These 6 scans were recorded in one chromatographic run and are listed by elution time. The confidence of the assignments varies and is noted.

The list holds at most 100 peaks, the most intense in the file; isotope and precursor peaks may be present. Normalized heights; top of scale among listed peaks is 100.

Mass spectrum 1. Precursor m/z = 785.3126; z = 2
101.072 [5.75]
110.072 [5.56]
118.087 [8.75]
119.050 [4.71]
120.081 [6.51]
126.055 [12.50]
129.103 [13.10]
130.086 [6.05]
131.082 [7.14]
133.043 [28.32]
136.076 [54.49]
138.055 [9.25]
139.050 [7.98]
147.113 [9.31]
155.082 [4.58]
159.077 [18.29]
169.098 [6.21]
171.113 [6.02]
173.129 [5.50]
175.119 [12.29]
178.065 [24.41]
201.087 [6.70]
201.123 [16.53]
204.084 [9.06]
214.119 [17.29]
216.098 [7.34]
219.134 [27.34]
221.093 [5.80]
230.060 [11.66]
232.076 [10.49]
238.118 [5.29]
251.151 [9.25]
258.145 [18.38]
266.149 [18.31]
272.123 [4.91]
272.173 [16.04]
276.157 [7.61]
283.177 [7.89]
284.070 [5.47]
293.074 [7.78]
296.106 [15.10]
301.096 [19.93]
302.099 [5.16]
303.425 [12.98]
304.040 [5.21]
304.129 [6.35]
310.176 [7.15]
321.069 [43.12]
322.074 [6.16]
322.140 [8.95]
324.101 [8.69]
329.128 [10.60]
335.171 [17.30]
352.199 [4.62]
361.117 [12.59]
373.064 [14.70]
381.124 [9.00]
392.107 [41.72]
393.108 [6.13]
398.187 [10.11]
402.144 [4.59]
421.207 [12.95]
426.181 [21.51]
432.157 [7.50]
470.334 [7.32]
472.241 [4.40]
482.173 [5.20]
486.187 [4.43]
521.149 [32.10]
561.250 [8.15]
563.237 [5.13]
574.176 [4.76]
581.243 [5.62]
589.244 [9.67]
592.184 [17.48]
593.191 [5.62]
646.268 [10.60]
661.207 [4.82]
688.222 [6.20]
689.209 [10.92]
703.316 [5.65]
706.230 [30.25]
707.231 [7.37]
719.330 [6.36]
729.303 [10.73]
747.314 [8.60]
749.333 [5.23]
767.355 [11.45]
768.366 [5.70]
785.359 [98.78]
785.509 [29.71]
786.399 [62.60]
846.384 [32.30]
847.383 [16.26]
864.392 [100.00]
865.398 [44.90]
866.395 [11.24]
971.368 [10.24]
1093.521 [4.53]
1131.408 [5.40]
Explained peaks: 118.087 is y1 +V, 219.134 is y2 +T, 276.157 is y3 +G, 864.392 is y8, 321.069 is b2 +C(cam)C(cam), 392.107 is b3 +A, 521.149 is b4 +E, 592.184 is b5 +A, 706.230 is b6 +N, 971.368 is b9 +PPA, 1131.408 is b10 +C(cam), 201.123 is y2-H2O, 258.145 is y3-H2O, 421.207 is y4-H2O, 581.243 is y5-H2O, 749.333 is y7-H2O, 846.384 is y8-H2O, 574.176 is b5-H2O, 688.222 is b6-H2O, 689.209 is b6-NH3, 133.043 is a1, 293.074 is a2, 131.082 is int. GT-CO, 159.077 is int. GT, 169.098 is int. PA, 201.087 is int. AE, 221.093 is int. YG, 232.076 is int. C(cam)A, 266.149 is int. PPA, 272.123 is int. AEA, 296.106 is int. C(cam)Y-CO, 304.129 is int. YGT-H2O, 322.140 is int. YGT, 324.101 is int. C(cam)Y, 329.128 is int. PAC(cam), 361.117 is int. C(cam)AE, 381.124 is int. C(cam)YG, 426.181 is int. PPAC(cam), 432.157 is int. C(cam)AEA, 482.173 is int. C(cam)YGT, 589.244 is int. PPAC(cam)Y, 646.268 is int. PPAC(cam)YG, 136.076 is Y immonium, 322.074 is b2 iso1, 393.108 is b3 iso1, 593.191 is b5 iso1, 707.231 is b6 iso1, 847.383 is y8-H2O iso1, 865.398 is y8 iso1, 866.395 is y8 iso2
Candidates, best first:
1) C(cam)C(cam)AEANPPAC(cam)YGTV, 0.99
Theoretical neutral mass: 1568.6058 Da | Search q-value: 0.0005 | Organism: Mus musculus

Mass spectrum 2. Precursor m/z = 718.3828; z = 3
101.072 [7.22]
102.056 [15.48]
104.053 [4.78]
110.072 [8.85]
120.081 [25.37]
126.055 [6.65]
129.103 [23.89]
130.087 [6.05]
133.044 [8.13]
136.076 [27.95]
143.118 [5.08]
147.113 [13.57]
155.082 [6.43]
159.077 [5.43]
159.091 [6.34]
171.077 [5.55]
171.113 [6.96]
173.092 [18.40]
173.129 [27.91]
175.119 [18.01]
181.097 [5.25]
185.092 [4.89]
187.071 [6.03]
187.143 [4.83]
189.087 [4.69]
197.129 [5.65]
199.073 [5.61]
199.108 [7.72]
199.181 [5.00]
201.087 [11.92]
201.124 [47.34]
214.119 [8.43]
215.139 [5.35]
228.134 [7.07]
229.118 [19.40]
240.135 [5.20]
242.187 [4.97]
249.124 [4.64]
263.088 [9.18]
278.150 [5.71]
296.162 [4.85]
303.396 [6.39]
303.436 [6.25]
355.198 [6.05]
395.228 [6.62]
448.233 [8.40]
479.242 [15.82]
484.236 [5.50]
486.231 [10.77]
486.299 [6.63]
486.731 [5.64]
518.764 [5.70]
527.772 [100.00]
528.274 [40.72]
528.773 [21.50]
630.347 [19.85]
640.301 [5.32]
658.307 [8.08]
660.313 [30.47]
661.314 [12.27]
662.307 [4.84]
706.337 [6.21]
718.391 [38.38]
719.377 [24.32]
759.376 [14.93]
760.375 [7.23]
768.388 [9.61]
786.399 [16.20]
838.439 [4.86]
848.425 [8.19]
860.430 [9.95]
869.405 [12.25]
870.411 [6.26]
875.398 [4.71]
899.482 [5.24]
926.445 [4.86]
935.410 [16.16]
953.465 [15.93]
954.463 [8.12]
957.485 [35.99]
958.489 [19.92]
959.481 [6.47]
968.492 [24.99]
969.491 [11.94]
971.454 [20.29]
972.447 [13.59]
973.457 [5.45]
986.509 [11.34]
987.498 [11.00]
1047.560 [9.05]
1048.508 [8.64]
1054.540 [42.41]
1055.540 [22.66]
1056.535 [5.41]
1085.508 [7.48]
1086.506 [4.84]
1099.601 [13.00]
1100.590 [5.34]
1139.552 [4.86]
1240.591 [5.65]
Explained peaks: 175.119 is y1 +R, 448.233 is y3 +C(cam)L, 660.313 is y5 +PD, 759.376 is y6 +V, 860.430 is y7 +T, 957.485 is y8 +P, 479.242 is y8++, 1054.540 is y9 +P, 527.772 is y9++, 201.124 is b2 +TV, 899.482 is b9, 986.509 is b10 +S, 1099.601 is b11 +L, 518.764 is y9-H2O++, 173.129 is a2, 278.150 is int. PPT-H2O, 296.162 is int. PPT, 395.228 is int. SLPP, 133.044 is C(cam) immonium, 528.274 is y9++ iso1, 528.773 is y9++ iso2, 661.314 is y5 iso1, 760.375 is y6 iso1, 958.489 is y8 iso1, 1055.540 is y9 iso1, 1056.535 is y9 iso2
Candidates, best first:
1) TVLKPGDTSSLPPTVPDC(cam)LR, 0.99
Theoretical neutral mass: 2152.1198 Da | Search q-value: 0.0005 | Organism: Mus musculus

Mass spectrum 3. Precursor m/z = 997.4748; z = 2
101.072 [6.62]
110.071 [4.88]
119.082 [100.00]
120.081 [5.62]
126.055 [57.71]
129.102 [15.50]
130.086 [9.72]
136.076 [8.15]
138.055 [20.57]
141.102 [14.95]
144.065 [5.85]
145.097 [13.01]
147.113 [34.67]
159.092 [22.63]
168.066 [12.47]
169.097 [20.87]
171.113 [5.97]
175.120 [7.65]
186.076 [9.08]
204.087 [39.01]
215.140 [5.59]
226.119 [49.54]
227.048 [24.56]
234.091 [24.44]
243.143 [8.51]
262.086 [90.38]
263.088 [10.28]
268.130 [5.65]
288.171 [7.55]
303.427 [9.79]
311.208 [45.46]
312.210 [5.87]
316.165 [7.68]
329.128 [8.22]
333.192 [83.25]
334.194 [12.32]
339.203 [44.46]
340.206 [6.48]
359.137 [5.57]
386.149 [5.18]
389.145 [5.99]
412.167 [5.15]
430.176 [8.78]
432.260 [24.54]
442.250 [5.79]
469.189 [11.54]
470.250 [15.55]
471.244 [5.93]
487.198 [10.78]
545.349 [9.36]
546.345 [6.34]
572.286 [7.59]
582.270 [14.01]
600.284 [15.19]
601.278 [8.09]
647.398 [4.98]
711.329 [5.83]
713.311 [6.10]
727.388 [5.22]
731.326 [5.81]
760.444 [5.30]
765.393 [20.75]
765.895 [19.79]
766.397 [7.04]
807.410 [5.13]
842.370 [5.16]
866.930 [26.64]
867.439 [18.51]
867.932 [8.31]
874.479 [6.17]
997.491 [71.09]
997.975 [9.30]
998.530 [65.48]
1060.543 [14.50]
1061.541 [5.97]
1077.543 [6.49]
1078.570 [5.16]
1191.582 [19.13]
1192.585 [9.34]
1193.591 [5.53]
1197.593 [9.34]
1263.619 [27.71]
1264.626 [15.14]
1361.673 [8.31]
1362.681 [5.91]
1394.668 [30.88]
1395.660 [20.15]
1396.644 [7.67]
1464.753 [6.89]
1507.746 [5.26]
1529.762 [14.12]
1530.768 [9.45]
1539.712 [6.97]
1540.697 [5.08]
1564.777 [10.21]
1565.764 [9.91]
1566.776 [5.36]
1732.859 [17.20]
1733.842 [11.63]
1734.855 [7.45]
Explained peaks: 147.113 is y1 +K, 333.192 is y2 +W, 432.260 is y3 +V, 545.349 is y4 +L, 760.444 is y6 +NT, 1077.543 is y7 +N(hexnac), 1263.619 is y9 +GE, 1394.668 is y10 +M, 1507.746 is y11 +I, 1564.777 is y12 +G, 1732.859 is y14 +PA, 866.930 is y14++, 262.086 is b2 +TC(cam), 359.137 is b3 +P, 430.176 is b4 +A, 487.198 is b5 +G, 600.284 is b6 +I, 731.326 is b7 +M, 129.102 is y1-H2O, 130.086 is y1-NH3, 316.165 is y2-NH3, 1060.543 is y7-NH3, 412.167 is b4-H2O, 469.189 is b5-H2O, 582.270 is b6-H2O, 713.311 is b7-H2O, 234.091 is a2, 572.286 is a6, 226.119 is int. PAG, 329.128 is int. C(cam)PA, 339.203 is int. PAGI, 386.149 is int. C(cam)PAG, 159.092 is W immonium, 263.088 is b2 iso1, 334.194 is y2 iso1, 340.206 is int. PAGI iso1, 867.439 is y14++ iso1, 1061.541 is y7-NH3 iso1, 1264.626 is y9 iso1, 1395.660 is y10 iso1
Candidates, best first:
1) TC(cam)PAGIMGEN(hexnac)NTLVWK, 0.75
2) TC(cam)PAGIMGENN(hexnac)TLVWK, 0.10
Organism: Mus musculus

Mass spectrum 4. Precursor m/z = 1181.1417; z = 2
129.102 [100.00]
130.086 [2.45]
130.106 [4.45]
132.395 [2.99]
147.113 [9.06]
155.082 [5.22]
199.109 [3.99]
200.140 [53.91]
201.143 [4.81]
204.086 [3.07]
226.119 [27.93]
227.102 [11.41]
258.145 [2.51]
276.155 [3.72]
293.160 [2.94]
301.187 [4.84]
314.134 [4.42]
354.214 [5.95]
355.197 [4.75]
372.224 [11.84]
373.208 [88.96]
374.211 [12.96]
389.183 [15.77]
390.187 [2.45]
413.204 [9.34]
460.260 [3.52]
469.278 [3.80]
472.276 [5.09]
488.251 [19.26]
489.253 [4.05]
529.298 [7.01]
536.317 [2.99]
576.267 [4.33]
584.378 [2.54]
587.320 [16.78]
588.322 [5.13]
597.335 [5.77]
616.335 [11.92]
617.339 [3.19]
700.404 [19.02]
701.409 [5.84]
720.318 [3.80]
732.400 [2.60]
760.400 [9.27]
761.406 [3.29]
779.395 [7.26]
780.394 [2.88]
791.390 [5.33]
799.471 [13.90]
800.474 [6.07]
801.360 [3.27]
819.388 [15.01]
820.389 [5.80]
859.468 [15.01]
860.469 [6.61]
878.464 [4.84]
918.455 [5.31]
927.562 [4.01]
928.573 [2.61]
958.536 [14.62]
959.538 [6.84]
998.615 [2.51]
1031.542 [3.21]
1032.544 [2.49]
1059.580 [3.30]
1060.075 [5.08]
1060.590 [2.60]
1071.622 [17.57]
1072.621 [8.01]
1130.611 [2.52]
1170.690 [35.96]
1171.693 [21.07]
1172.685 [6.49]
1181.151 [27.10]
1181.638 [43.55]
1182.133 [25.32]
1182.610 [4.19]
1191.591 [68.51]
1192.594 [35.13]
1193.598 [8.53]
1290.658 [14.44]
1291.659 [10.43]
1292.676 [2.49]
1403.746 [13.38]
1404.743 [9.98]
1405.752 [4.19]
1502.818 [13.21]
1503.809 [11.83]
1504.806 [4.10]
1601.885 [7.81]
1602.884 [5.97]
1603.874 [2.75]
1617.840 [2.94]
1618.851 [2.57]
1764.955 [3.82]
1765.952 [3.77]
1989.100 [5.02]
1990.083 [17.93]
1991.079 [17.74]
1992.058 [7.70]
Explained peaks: 147.113 is y1 +K, 276.155 is y2 +E, 373.208 is y3 +P, 472.276 is y4 +V, 529.298 is y5 +G, 616.335 is y6 +S, 779.395 is y7 +Y, 878.464 is y8 +V, 1191.591 is y11 +PSE, 1290.658 is y12 +V, 1403.746 is y13 +L, 1502.818 is y14 +V, 1601.885 is y15 +V, 1764.955 is y16 +Y, 1059.580 is y19++ +KPQ, 372.224 is b4, 469.278 is b5 +P, 597.335 is b6 +Q, 760.400 is b7 +Y, 859.468 is b8 +V, 958.536 is b9 +V, 1071.622 is b10 +L, 1170.690 is b11 +V, 129.102 is y1-H2O, 130.086 is y1-NH3, 258.145 is y2-H2O, 155.082 is b2-H2O, 226.119 is b3-H2O, 354.214 is b4-H2O, 355.197 is b4-NH3, 732.400 is a7, 199.109 is int. PE-CO, 200.140 is int. AK, 227.102 is int. PE, 301.187 is int. TAK, 314.134 is int. PSE, 389.183 is int. PQY, 413.204 is int. VPSE, 488.251 is int. PQYV, 576.267 is int. PSEVY, 587.320 is int. PQYVV, 700.404 is int. PQYVVL, 130.106 is y1-H2O iso1, 201.143 is int. AK iso1, 374.211 is y3 iso1, 390.187 is int. PQY iso1, 489.253 is int. PQYV iso1, 588.322 is int. PQYVV iso1, 617.339 is y6 iso1, 701.409 is int. PQYVVL iso1, 761.406 is b7 iso1, 780.394 is y7 iso1, 860.469 is b8 iso1, 959.538 is b9 iso1, 1060.075 is y19++ iso1, 1072.621 is b10 iso1, 1171.693 is b11 iso1, 1192.594 is y11 iso1, 1193.598 is y11 iso2, 1291.659 is y12 iso1, 1404.743 is y13 iso1, 1405.752 is y13 iso2, 1503.809 is y14 iso1, 1504.806 is y14 iso2, 1602.884 is y15 iso1, 1603.874 is y15 iso2, 1765.952 is y16 iso1
Candidates, best first:
1) ATAKPQYVVLVPSEVYSGVPEK, 0.99
Theoretical neutral mass: 2360.2628 Da | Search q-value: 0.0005

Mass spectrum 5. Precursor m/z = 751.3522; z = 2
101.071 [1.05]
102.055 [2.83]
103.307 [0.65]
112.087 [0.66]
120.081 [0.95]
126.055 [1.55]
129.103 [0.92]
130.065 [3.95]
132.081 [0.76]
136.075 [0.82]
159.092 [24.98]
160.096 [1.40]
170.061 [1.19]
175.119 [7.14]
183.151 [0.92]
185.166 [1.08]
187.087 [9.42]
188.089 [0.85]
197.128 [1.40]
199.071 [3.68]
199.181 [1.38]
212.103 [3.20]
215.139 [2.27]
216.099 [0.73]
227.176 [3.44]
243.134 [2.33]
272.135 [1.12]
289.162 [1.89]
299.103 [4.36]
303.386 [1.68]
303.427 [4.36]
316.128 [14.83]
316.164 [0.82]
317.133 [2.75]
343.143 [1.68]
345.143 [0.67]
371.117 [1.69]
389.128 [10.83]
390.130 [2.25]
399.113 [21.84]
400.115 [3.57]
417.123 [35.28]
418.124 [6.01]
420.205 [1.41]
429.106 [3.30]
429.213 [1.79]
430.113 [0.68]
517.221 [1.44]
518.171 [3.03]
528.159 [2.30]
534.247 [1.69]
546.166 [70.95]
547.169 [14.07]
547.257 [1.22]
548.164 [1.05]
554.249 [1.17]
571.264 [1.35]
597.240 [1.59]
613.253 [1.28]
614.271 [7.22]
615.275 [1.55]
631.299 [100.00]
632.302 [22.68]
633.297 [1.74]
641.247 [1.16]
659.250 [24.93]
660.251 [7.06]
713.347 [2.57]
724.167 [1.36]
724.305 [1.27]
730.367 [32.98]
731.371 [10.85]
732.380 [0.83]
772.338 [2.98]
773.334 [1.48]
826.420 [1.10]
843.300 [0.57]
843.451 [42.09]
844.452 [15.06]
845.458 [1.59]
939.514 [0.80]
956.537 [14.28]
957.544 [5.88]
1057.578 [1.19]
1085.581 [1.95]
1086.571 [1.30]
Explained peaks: 175.119 is y1 +R, 289.162 is y2 +N, 420.205 is y3 +M, 534.247 is y4 +N, 631.299 is y5 +P, 730.367 is y6 +V, 843.451 is y7 +L, 956.537 is y8 +I, 1085.581 is y9 +E, 417.123 is b3 +C(pyrocam)SW, 546.166 is b4 +E, 659.250 is b5 +I, 772.338 is b6 +L, 272.135 is y2-NH3, 517.221 is y4-NH3, 614.271 is y5-NH3, 713.347 is y6-NH3, 826.420 is y7-NH3, 939.514 is y8-NH3, 399.113 is b3-H2O, 528.159 is b4-H2O, 389.128 is a3, 518.171 is a4, 197.128 is int. VP, 199.181 is int. IL-CO, 212.103 is int. PN, 215.139 is int. EI-CO, 227.176 is int. IL, 243.134 is int. EI, 316.128 is int. WE, 343.143 is int. PNM, 429.213 is int. WEI, 102.055 is E immonium, 112.087 is R-NH3 immonium, 159.092 is W immonium, 160.096 is W immonium iso1, 317.133 is int. WE iso1, 390.130 is a3 iso1, 400.115 is b3-H2O iso1, 418.124 is b3 iso1, 547.169 is b4 iso1, 615.275 is y5-NH3 iso1, 632.302 is y5 iso1, 660.251 is b5 iso1, 731.371 is y6 iso1, 732.380 is y6 iso2, 844.452 is y7 iso1, 845.458 is y7 iso2, 957.544 is y8 iso1
Candidates, best first:
1) C(pyrocam)SWEILVPNMNR, 0.70

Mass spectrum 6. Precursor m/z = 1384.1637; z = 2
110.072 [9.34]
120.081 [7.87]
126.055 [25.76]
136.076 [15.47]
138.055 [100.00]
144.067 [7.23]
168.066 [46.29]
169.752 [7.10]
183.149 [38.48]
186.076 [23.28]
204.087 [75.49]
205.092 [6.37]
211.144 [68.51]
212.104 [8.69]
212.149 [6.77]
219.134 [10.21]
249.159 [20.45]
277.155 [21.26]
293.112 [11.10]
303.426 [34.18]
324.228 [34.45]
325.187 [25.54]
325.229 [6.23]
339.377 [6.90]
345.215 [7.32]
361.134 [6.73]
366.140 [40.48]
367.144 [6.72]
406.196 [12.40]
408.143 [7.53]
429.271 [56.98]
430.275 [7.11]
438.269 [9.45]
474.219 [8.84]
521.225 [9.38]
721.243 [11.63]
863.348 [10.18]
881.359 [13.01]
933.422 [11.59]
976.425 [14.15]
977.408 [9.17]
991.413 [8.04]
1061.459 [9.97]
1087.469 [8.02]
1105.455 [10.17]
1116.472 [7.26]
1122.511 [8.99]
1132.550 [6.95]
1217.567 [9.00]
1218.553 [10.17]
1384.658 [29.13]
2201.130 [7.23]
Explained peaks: 219.134 is y2 +LS, 429.271 is y4 +PL, 277.155 is b2 +IY, 406.196 is b3 +E, 521.225 is b4 +D, 881.359 is b8, 1218.553 is b21++, 863.348 is b8-H2O, 976.425 is b9-H2O, 1217.567 is b11-H2O, 249.159 is a2, 324.228 is int. PLL, 325.187 is int. NPL, 361.134 is int. SDSA, 408.143 is int. YED, 438.269 is int. NPLL, 110.072 is H immonium, 120.081 is F immonium, 136.076 is Y immonium, 325.229 is int. PLL iso1, 430.275 is y4 iso1
Candidates, best first:
1) IYEDSDSALQLQDFYHEVANPLLS, 0.90
Theoretical neutral mass: 2766.3025 Da | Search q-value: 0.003 | Organism: Mus musculus

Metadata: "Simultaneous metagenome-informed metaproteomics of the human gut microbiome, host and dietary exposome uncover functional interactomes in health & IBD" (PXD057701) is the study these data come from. Species listed for the study: Homo sapiens and Mus musculus. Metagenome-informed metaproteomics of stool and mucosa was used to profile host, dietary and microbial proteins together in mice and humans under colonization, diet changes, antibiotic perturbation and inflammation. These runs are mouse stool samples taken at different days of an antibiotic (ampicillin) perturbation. Stool lysed in 5% SDS, S-trap tryptic digestion, Oasis HLB cleanup; nanoUPLC HSS T3 C18, 155 min gradient; Q Exactive HF-X data-dependent Top10 label-free acquisition. The digesting enzyme was trypsin. The experiment used HCD for fragmentation.